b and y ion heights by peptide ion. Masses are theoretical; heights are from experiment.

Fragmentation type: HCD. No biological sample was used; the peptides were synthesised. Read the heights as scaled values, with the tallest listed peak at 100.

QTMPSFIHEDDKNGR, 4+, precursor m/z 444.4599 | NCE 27
175.119/4% = y1
230.114/3% = b2
232.140/6% = y2
237.643/7% = y4²⁺
295.156/39% = y5²⁺
324.149/5% = y8³⁺
346.183/20% = y3
352.670/2% = y6²⁺
361.844/5% = y9³⁺
410.867/1% = y10³⁺
417.191/6% = y7²⁺
439.878/9% = y11³⁺
472.229/100% = y12³⁺
474.278/5% = y4
485.720/43% = y8²⁺
515.909/5% = y13³⁺
542.263/15% = y9²⁺
589.305/4% = y5
615.797/19% = y10²⁺
659.313/35% = y11²⁺
704.332/5% = y6
707.839/27% = y12²⁺
833.375/7% = y7
970.434/4% = y8

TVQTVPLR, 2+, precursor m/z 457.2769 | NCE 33
175.119/14% = y1
201.123/22% = b2
288.203/3% = y2
329.182/4% = b3
385.256/55% = y3
484.324/19% = y4
585.372/54% = y5
713.430/100% = y6
812.499/2% = y7

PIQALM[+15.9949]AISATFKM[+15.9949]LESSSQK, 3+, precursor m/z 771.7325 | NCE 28
147.113/9% = y1
211.144/52% = b2
339.203/52% = b3
362.203/6% = y3
410.240/27% = b4
523.324/12% = b5
536.267/9% = y5
665.310/6% = y6
670.359/9% = b6
686.842/6% = y12²⁺
730.359/18% = y13²⁺
741.396/15% = b7
778.394/6% = y7
786.901/15% = y14²⁺
822.419/21% = y15²⁺
854.480/6% = b8
895.937/30% = y16²⁺
925.430/12% = y8
952.479/42% = y17²⁺
987.997/67% = y18²⁺
1020.013/48% = b19²⁺
1052.027/100% = y19²⁺
1053.525/9% = y9
1108.569/12% = y20²⁺

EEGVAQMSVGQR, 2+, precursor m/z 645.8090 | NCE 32
175.119/19% = y1
259.092/10% = b2
303.178/2% = y2
316.114/18% = b3
360.199/20% = y3
415.182/6% = b4
459.267/9% = y4
486.219/3% = b5
546.299/31% = y5
677.340/42% = y6
805.398/41% = y7
876.436/100% = y8
975.504/6% = y9
1032.526/19% = y10

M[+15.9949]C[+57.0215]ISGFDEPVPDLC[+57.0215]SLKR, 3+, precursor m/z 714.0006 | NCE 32
175.119/8% = y1
308.073/16% = b2
388.726/5% = y6²⁺
421.157/20% = b3
446.239/2% = y7²⁺
494.766/58% = y8²⁺
503.330/4% = y4
508.189/5% = b4
565.211/2% = b5
592.826/7% = y10²⁺
657.348/2% = y11²⁺
663.361/7% = y5
712.279/5% = b6
714.861/8% = y12²⁺
776.445/18% = y6
788.395/2% = y13²⁺
816.906/3% = y14²⁺
827.306/10% = b7
860.422/10% = y15²⁺
891.472/9% = y7
916.964/4% = y16²⁺
956.349/24% = b8
988.524/100% = y8
1087.593/4% = y9
1184.646/16% = y10

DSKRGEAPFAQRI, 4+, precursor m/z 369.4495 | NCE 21
132.102/3% = y1
203.066/4% = b2
208.634/2% = y3²⁺
244.153/7% = y4²⁺
288.203/9% = y2
372.685/100% = b7²⁺
416.262/66% = y3
421.212/76% = b8²⁺
448.565/4% = b12³⁺
487.299/80% = y4
494.746/56% = b9²⁺
530.265/5% = b10²⁺
634.367/8% = y5
744.363/3% = b7

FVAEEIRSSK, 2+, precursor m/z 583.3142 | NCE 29
147.113/3% = y1
247.144/34% = b2
318.181/10% = b3
447.224/2% = b4
460.246/25% = y8²⁺
477.278/4% = y4
509.780/17% = y9²⁺
590.362/7% = y5
719.405/9% = y6
848.447/15% = y7
919.484/100% = y8
1018.553/5% = y9
1019.516/4% = b9

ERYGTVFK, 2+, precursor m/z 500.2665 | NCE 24
147.113/63% = y1
286.151/4% = b2
294.181/60% = y2
353.680/3% = b6²⁺
393.250/4% = y3
427.214/1% = b7²⁺
435.745/63% = y7²⁺
494.297/1% = y4
551.319/3% = y5
607.283/12% = b5
706.352/100% = b6
714.382/10% = y6
853.420/85% = b7

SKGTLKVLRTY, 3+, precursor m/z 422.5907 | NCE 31
182.081/8% = y1
216.134/20% = b2
283.129/3% = y2
326.195/8% = y5²⁺
357.729/7% = b7²⁺
374.203/5% = b4
390.242/14% = y6²⁺
439.230/21% = y3
446.784/8% = y7²⁺
487.287/13% = b5
497.308/3% = y8²⁺
525.819/84% = y9²⁺
552.314/100% = y4
589.866/14% = y10²⁺
615.382/12% = b6
651.382/99% = y5
779.477/20% = y6
892.561/4% = y7

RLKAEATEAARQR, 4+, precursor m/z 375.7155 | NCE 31
175.119/25% = y1
230.143/3% = y3²⁺
235.166/15% = b4²⁺
265.662/2% = y4²⁺
270.192/21% = b2
277.819/2% = y7³⁺
299.687/3% = b5²⁺
301.180/21% = y5²⁺
303.178/6% = y2
335.206/2% = b6²⁺
365.701/19% = y6²⁺
398.287/27% = b3
416.225/52% = y7²⁺
442.581/2% = b12³⁺
448.585/2% = y12³⁺
450.251/3% = b8²⁺
451.744/100% = y8²⁺
469.325/9% = b4
516.265/50% = y9²⁺
551.784/26% = y10²⁺
598.367/4% = b5
601.353/8% = y5
615.831/2% = y11²⁺
669.404/2% = b6

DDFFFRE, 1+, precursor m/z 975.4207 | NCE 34
231.061/10% = b2
304.162/8% = y2
378.130/64% = b3
451.230/7% = y3
525.198/16% = b4
598.298/8% = y4
672.266/2% = b5
745.367/100% = y5
828.367/8% = b6
860.394/33% = y6

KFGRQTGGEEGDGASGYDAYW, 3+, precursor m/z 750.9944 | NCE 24
205.097/64% = y1
368.160/30% = y2
545.767/2% = b10²⁺
631.792/5% = b12²⁺
660.302/2% = b13²⁺
695.821/12% = b14²⁺
739.337/9% = b15²⁺
767.848/12% = b16²⁺
849.379/9% = b17²⁺
906.893/40% = b18²⁺
942.411/100% = b19²⁺
988.406/1% = y19²⁺
1023.943/93% = b20²⁺
1262.576/1% = b12

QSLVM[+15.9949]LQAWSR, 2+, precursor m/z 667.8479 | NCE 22
175.119/15% = y1
216.098/23% = b2
262.151/50% = y2
329.182/27% = b3
428.250/23% = b4
448.230/42% = y3
454.226/19% = y7²⁺
503.761/27% = y8²⁺
519.267/73% = y4
560.303/19% = y9²⁺
575.286/8% = b5
647.326/65% = y5
688.370/8% = b6
760.410/65% = y6
816.428/8% = b7
887.466/8% = b8
907.445/100% = y7
1006.514/46% = y8
1073.545/8% = b9
1119.598/27% = y9
1206.630/4% = y10